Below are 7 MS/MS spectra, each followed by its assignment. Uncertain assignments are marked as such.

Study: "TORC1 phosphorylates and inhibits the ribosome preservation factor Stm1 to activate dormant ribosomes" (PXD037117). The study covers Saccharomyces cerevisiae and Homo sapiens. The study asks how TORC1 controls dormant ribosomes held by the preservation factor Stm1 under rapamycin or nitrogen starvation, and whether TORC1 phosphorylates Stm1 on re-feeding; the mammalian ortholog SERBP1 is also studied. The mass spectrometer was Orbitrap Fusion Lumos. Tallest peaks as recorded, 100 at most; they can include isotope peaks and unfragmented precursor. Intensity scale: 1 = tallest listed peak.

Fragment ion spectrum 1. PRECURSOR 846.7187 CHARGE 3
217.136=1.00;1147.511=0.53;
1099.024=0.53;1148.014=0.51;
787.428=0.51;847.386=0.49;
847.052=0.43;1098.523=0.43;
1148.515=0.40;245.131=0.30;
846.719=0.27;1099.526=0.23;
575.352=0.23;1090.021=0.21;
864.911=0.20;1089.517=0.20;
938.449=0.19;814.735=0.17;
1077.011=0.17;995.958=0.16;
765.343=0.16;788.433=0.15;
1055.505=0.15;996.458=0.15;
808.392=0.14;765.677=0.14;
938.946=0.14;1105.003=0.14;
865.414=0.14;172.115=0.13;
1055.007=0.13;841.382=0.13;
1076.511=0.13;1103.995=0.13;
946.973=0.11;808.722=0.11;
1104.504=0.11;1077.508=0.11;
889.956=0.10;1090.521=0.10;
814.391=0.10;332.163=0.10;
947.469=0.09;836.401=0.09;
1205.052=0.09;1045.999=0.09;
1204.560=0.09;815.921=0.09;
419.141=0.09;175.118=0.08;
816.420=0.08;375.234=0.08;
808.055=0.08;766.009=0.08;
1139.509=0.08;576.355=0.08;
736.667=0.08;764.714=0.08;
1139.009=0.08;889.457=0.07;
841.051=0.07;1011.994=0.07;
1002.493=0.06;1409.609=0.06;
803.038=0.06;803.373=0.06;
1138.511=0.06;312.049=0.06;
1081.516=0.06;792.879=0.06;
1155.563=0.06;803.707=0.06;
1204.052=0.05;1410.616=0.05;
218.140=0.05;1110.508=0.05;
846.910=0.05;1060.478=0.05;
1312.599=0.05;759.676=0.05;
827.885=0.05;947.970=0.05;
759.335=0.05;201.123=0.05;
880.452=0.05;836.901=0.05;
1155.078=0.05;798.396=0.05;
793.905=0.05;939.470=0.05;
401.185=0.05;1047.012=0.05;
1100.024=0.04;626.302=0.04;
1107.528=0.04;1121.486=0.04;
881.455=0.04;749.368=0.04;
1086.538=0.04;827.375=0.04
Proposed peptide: MLSSEDFGSSGKKETS(ph)PDSISIR
Posterior probability: 90%
Close rivals: MLSSEDFGSSGKKET(ph)SPDSISIR 10%
The fragments leave the site open.
Mods: phosphorylation on S16; Theoretical neutral mass: 2537.1357 Da; Cleavages seen: 13 of 22; Precursor neutral mass: 2537.134 Da
Assignments, taking the likeliest candidate: 175.118 -> y1; 375.234 -> y3; 575.352 -> y5; 787.428 -> y7; 749.368 -> y13++; 836.401 -> y15++; 864.911 -> y16++; 938.449 -> y17++; 995.958 -> y18++; 1060.478 -> y19++; 1103.995 -> y20++; 1147.511 -> y21++; 765.343 -> y21+++; 1204.052 -> y22++; 803.038 -> y22+++; 245.131 -> b2; 332.163 -> b3; 1086.538 -> y10-H3PO4; 827.885 -> y15-NH3++; 815.921 -> y16-H3PO4++; 889.457 -> y17-H3PO4++; 946.973 -> y18-H3PO4++; 1055.007 -> y20-H3PO4++; 1098.523 -> y21-H3PO4++; 1138.511 -> y21-H2O++; 401.185 -> b4-H2O; 827.375 -> b16-H3PO4++; 217.136 -> a2; 846.719 -> prec+++; 201.123 -> internal-LS; 419.141 -> internal-SSED; 218.140 -> a2 iso1; 576.355 -> y5 iso1; 765.677 -> y21+++ iso1; 766.009 -> y21+++ iso2; 788.433 -> y7 iso1; 803.373 -> y22+++ iso1; 803.707 -> y22+++ iso2; 816.420 -> y16-H3PO4++ iso1; 836.901 -> y15++ iso1; 847.052 -> prec+++ iso1; 847.386 -> prec+++ iso2; 865.414 -> y16++ iso1; 889.956 -> y17-H3PO4++ iso1; 938.946 -> y17++ iso1; 947.469 -> y18-H3PO4++ iso1; 947.970 -> y18-H3PO4++ iso2; 996.458 -> y18++ iso1; 1055.505 -> y20-H3PO4++ iso1; 1099.024 -> y21-H3PO4++ iso1; 1099.526 -> y21-H3PO4++ iso2; 1100.024 -> y21-H3PO4++ iso3; 1104.504 -> y20++ iso1; 1105.003 -> y20++ iso2; 1139.009 -> y21-H2O++ iso1; 1139.509 -> y21-H2O++ iso2; 1148.014 -> y21++ iso1; 1148.515 -> y21++ iso2; 1204.560 -> y22++ iso1; 1205.052 -> y22++ iso2

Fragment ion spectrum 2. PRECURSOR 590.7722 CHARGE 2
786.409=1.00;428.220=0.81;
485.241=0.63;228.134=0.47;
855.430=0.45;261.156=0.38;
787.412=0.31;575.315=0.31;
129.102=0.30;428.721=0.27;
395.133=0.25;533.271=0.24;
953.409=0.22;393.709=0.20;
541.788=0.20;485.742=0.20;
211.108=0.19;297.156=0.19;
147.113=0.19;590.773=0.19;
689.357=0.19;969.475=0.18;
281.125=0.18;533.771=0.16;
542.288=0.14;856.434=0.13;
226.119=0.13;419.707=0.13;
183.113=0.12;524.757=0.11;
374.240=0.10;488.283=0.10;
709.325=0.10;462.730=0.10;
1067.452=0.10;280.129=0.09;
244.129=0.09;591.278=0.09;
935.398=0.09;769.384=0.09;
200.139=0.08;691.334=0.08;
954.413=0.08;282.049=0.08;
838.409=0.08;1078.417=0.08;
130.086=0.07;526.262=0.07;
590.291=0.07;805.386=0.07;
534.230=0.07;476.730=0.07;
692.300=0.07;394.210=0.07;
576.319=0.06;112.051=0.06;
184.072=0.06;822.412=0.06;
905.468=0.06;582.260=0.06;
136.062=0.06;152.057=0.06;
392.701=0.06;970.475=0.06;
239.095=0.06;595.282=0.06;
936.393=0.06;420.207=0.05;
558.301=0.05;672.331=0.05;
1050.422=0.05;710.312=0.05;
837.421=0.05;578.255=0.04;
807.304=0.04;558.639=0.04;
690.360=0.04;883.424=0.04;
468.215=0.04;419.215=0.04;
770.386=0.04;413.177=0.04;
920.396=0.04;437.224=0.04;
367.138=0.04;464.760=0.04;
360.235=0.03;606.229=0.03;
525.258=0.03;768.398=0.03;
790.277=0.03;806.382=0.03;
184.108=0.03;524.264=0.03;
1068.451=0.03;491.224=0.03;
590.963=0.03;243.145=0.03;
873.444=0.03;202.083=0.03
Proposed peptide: LNS(ph)PNSNINK
Posterior probability: 99%
Close rivals: none
Mods: phosphorylation on S3; Theoretical neutral mass: 1179.5285 Da; Cleavages seen: 9 of 9; Precursor neutral mass: 1179.530 Da
Assignments: 147.113 -> y1; 261.156 -> y2; 374.240 -> y3; 488.283 -> y4; 575.315 -> y5; 689.357 -> y6; 786.409 -> y7; 393.709 -> y7++; 953.409 -> y8; 1067.452 -> y9; 534.230 -> y9++; 228.134 -> b2; 395.133 -> b3; 606.229 -> b5; 807.304 -> b7; 920.396 -> b8; 129.102 -> y1-H2O; 130.086 -> y1-NH3; 243.145 -> y2-H2O; 244.129 -> y2-NH3; 672.331 -> y6-NH3; 768.398 -> y7-H2O; 769.384 -> y7-NH3; 855.430 -> y8-H3PO4; 935.398 -> y8-H2O; 428.220 -> y8-H3PO4++; 969.475 -> y9-H3PO4; 1050.422 -> y9-NH3; 485.241 -> y9-H3PO4++; 211.108 -> b2-NH3; 297.156 -> b3-H3PO4; 595.282 -> b6-H3PO4; 709.325 -> b7-H3PO4; 790.277 -> b7-NH3; 822.412 -> b8-H3PO4; 200.139 -> a2; 367.138 -> a3; 541.788 -> prec-H3PO4++; 582.260 -> prec-NH3++; 590.773 -> prec++; 184.072 -> internal-NS-H2O; 202.083 -> internal-NS; 282.049 -> internal-NS(ph); 413.177 -> internal-PNSN; 526.262 -> internal-PNSNI; 394.210 -> y7++ iso1; 428.721 -> y8-H3PO4++ iso1; 485.742 -> y9-H3PO4++ iso1; 542.288 -> prec-H3PO4++ iso1; 576.319 -> y5 iso1; 591.278 -> prec++ iso1; 690.360 -> y6 iso1; 770.386 -> y7-NH3 iso1; 787.412 -> y7 iso1; 856.434 -> y8-H3PO4 iso1; 936.393 -> y8-H2O iso1; 954.413 -> y8 iso1; 970.475 -> y9-H3PO4 iso1; 1068.451 -> y9 iso1

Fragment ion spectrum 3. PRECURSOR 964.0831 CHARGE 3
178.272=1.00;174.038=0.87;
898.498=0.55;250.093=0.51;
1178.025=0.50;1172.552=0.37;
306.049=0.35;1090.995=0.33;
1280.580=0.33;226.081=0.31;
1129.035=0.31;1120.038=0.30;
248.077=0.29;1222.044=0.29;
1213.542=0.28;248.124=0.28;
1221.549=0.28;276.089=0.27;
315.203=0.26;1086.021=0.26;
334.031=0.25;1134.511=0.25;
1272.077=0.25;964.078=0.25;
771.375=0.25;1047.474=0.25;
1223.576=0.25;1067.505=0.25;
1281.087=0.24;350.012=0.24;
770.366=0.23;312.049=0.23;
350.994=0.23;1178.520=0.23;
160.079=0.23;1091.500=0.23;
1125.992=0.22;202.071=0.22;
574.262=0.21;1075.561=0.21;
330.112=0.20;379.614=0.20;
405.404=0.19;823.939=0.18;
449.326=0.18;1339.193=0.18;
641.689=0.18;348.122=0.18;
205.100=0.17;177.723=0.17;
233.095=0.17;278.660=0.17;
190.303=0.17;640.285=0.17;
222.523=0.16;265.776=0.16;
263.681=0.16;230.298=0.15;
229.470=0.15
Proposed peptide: no reliable match
Precursor neutral mass: 2889.227 Da

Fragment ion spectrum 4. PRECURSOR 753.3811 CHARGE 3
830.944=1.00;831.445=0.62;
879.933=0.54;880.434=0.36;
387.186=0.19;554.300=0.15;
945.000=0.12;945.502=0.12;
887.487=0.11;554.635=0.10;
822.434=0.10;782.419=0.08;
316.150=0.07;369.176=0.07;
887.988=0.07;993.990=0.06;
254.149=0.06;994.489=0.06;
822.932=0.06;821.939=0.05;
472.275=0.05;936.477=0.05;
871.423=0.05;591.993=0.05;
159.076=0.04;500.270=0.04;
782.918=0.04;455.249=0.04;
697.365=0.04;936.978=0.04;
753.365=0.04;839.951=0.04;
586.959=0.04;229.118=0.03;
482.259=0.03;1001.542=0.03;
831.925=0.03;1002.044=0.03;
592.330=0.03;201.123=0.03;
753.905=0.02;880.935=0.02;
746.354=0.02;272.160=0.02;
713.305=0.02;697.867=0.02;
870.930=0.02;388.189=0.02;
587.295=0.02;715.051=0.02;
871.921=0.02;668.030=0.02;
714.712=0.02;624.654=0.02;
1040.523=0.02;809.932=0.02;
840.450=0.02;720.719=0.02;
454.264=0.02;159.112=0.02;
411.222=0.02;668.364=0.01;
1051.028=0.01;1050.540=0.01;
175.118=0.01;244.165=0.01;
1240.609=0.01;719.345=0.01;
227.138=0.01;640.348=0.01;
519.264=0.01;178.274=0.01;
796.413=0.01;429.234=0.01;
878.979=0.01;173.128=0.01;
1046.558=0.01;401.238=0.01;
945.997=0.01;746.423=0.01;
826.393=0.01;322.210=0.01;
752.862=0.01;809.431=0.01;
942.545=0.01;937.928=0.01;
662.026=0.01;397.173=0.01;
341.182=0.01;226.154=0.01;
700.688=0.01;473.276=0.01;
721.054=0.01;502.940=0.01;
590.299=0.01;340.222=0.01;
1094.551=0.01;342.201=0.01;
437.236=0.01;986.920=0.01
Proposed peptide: ASLDLPGINHAETLLSQRS(ph)R
Posterior probability: 50%
Close rivals: ASLDLPGINHAETLLS(ph)QRSR 45%
The fragments leave the site open.
Precursor neutral mass: 2257.121 Da
Assignments, taking the likeliest candidate: 175.118 -> y1; 713.305 -> y5; 826.393 -> y6; 1040.523 -> y8; 1240.609 -> y10; 746.354 -> y12++; 879.933 -> y15++; 936.477 -> y16++; 993.990 -> y17++; 1050.540 -> y18++; 700.688 -> y18+++; 159.076 -> b2; 272.160 -> b3; 387.186 -> b4; 500.270 -> b5; 942.545 -> y8-H3PO4; 640.348 -> y11-H3PO4++; 697.365 -> y12-H3PO4++; 782.419 -> y14-H3PO4++; 830.944 -> y15-H3PO4++; 870.930 -> y15-H2O++; 871.423 -> y15-NH3++; 887.487 -> y16-H3PO4++; 945.000 -> y17-H3PO4++; 254.149 -> b3-H2O; 369.176 -> b4-H2O; 482.259 -> b5-H2O; 244.165 -> a3; 472.275 -> a5; 720.719 -> prec-H3PO4+++; 173.128 -> internal-SL-CO; 201.123 -> internal-SL; 229.118 -> internal-LD; 316.150 -> internal-SLD; 342.201 -> internal-LDL; 429.234 -> internal-SLDL; 519.264 -> internal-PGINH; 590.299 -> internal-PGINHA; 388.189 -> b4 iso1; 473.276 -> a5 iso1; 697.867 -> y12-H3PO4++ iso1; 721.054 -> prec-H3PO4+++ iso1; 782.918 -> y14-H3PO4++ iso1; 831.445 -> y15-H3PO4++ iso1; 871.921 -> y15-NH3++ iso1; 880.434 -> y15++ iso1; 880.935 -> y15++ iso2; 887.988 -> y16-H3PO4++ iso1; 936.978 -> y16++ iso1; 945.502 -> y17-H3PO4++ iso1; 945.997 -> y17-H3PO4++ iso2; 994.489 -> y17++ iso1; 1051.028 -> y18++ iso1

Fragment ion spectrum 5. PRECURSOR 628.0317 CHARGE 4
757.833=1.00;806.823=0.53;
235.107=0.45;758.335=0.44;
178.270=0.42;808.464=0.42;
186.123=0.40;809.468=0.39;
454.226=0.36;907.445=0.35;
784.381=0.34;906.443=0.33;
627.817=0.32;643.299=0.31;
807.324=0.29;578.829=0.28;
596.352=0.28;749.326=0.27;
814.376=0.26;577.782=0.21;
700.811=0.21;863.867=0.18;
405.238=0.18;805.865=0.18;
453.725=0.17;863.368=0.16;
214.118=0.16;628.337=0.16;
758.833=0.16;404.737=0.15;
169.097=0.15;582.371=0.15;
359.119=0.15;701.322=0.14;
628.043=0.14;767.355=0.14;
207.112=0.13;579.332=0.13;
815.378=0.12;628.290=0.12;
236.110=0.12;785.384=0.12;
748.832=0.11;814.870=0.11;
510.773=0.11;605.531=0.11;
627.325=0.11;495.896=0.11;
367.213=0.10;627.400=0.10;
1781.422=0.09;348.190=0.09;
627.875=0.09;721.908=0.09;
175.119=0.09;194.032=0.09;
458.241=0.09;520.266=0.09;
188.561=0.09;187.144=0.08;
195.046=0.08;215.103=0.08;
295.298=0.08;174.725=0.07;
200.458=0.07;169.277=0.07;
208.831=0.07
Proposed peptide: none found
Precursor neutral mass: 2508.098 Da

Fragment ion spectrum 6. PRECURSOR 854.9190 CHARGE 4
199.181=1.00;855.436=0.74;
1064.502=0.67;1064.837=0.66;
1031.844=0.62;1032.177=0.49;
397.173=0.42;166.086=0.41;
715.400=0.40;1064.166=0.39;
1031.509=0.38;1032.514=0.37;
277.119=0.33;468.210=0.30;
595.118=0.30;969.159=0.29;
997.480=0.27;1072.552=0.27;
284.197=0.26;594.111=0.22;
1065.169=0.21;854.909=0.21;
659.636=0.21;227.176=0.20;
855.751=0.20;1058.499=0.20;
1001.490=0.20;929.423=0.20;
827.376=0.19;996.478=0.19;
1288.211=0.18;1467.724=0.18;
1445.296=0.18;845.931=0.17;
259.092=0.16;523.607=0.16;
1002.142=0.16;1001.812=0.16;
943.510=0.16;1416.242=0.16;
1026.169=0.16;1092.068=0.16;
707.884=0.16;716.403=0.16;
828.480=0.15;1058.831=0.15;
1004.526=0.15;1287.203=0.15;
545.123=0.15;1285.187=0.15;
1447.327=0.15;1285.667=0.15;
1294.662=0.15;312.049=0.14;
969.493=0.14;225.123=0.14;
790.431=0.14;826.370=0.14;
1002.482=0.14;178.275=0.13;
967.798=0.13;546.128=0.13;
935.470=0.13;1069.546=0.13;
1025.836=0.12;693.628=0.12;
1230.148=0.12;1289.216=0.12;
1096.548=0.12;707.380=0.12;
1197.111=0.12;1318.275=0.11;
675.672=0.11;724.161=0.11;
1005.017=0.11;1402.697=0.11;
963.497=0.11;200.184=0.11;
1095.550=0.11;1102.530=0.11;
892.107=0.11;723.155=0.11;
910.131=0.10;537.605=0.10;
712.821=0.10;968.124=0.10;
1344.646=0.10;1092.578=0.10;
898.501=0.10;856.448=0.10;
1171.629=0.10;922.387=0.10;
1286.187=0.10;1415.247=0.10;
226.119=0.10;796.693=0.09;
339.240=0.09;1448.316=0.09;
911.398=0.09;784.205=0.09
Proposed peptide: not identified
Precursor neutral mass: 3415.647 Da

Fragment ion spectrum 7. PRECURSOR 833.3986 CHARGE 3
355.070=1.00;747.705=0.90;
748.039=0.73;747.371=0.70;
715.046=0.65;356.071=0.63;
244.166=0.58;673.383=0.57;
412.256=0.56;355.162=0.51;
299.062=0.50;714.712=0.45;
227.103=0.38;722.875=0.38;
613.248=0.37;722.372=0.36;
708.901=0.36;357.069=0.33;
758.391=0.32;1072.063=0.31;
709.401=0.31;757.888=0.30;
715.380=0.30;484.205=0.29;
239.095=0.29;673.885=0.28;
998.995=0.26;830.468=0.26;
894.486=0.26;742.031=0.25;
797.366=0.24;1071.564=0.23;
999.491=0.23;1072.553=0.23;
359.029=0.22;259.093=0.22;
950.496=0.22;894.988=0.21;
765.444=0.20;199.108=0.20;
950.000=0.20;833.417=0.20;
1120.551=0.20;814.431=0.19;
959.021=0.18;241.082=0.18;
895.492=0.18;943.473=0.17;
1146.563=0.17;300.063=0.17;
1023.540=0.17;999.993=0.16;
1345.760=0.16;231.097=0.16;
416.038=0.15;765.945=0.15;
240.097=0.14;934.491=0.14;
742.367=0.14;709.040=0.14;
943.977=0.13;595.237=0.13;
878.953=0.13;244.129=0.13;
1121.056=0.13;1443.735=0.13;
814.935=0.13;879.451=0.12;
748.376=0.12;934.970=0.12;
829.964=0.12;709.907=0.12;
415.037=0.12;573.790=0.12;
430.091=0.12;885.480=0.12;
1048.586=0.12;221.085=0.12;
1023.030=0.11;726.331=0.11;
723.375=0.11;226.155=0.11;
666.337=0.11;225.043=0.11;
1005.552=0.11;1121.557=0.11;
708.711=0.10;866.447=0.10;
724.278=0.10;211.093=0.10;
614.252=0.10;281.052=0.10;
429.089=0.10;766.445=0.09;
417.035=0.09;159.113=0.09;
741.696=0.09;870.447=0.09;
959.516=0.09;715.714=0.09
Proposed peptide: EEPEQEEIAPSLPS(ph)RNSIPAPK
Posterior probability: 50%
Close rivals: EEPEQEEIAPSLPSRNS(ph)IPAPK 50%
The fragments leave the site open.
Precursor neutral mass: 2497.174 Da
Assignments, taking the likeliest candidate: 244.166 -> y2; 412.256 -> y4; 1146.563 -> y10; 573.790 -> y10++; 1443.735 -> y13; 722.372 -> y13++; 757.888 -> y14++; 814.431 -> y15++; 878.953 -> y16++; 943.473 -> y17++; 1120.551 -> y20++; 747.371 -> y20+++; 259.093 -> b2; 613.248 -> b5; 226.155 -> y2-H2O; 1048.586 -> y10-H3PO4; 1345.760 -> y13-H3PO4; 673.383 -> y13-H3PO4++; 708.901 -> y14-H3PO4++; 765.444 -> y15-H3PO4++; 829.964 -> y16-H3PO4++; 870.447 -> y16-NH3++; 894.486 -> y17-H3PO4++; 934.970 -> y17-NH3++; 998.995 -> y18-NH3++; 1023.030 -> y19-H3PO4++; 1071.564 -> y20-H3PO4++; 241.082 -> b2-H2O; 595.237 -> b5-H2O; 724.278 -> b6-H2O; 231.097 -> a2; 355.162 -> internal-PEQ; 484.205 -> internal-EPEQ; 726.331 -> internal-PEQEEI; 614.252 -> b5 iso1; 673.885 -> y13-H3PO4++ iso1; 709.401 -> y14-H3PO4++ iso1; 709.907 -> y14-H3PO4++ iso2; 722.875 -> y13++ iso1; 723.375 -> y13++ iso2; 747.705 -> y20+++ iso1; 748.039 -> y20+++ iso2; 748.376 -> y20+++ iso3; 758.391 -> y14++ iso1; 765.945 -> y15-H3PO4++ iso1; 766.445 -> y15-H3PO4++ iso2; 814.935 -> y15++ iso1; 879.451 -> y16++ iso1; 894.988 -> y17-H3PO4++ iso1; 895.492 -> y17-H3PO4++ iso2; 943.977 -> y17++ iso1; 999.491 -> y18-NH3++ iso1; 999.993 -> y18-NH3++ iso2; 1023.540 -> y19-H3PO4++ iso1; 1072.063 -> y20-H3PO4++ iso1; 1072.553 -> y20-H3PO4++ iso2; 1121.056 -> y20++ iso1; 1121.557 -> y20++ iso2